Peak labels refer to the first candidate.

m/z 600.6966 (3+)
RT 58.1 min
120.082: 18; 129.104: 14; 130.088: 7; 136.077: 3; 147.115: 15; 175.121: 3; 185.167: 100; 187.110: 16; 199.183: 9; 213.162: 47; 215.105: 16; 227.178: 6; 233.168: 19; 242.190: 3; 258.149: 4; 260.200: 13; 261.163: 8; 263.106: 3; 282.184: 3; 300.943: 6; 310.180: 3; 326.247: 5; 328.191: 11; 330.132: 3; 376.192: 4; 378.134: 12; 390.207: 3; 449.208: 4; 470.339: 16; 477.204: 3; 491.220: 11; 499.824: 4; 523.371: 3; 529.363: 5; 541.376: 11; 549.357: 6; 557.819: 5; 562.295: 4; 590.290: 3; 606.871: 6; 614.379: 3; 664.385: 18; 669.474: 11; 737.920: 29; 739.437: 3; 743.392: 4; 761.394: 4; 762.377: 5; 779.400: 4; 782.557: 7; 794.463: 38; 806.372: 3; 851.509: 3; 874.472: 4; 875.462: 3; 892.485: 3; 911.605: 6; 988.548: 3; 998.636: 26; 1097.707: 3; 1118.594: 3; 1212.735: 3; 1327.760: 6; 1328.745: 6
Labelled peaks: 147.115 = y1; 260.200 = y2; 470.339 = y4; 541.376 = y5; 669.474 = y6; 782.557 = y7; 911.605 = y8; 998.636 = y9; 499.824 = y9(2+); 1097.707 = y10; 549.357 = y10(2+); 1212.735 = y11; 606.871 = y11(2+); 1327.760 = y12; 664.385 = y12(2+); 737.920 = y13(2+); 794.463 = y14(2+); 213.162 = b2; 326.247 = b3; 129.104 = y1-H2O; 130.088 = y1-NH3; 242.190 = y2-H2O; 185.167 = a2; 187.110 = VS internal; 199.183 = IL-CO internal; 215.105 = DV internal; 227.178 = IL internal; 233.168 = LF-CO internal; 261.163 = LF internal; 263.106 = FD internal; 282.184 = API internal; 330.132 = DDV internal; 376.192 = LFD internal; 378.134 = FDD internal; 477.204 = FDDV internal; 491.220 = LFDD internal; 120.082 = immonium F
Top candidate: VILFDDVSEIKAPILK
Reliability: 0.90
Competing matches: VIIFDDVSEIKAPILK (prob. 0.10)
These differ only by I and L, which have the same mass.
PTMs: none; Molecular formula: C85H142N18O24; Precursor error: +13.1 ppm; Matched intensity: 83%; Cleavages seen: 13 of 15

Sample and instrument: Experimental condition: material: bacterial cells; medium: meat simulation medium; time: exponential growth phase. The digest was prepared with trypsin. The fragmentation method was HCD, and the measurements were made on Q Exactive HF-X.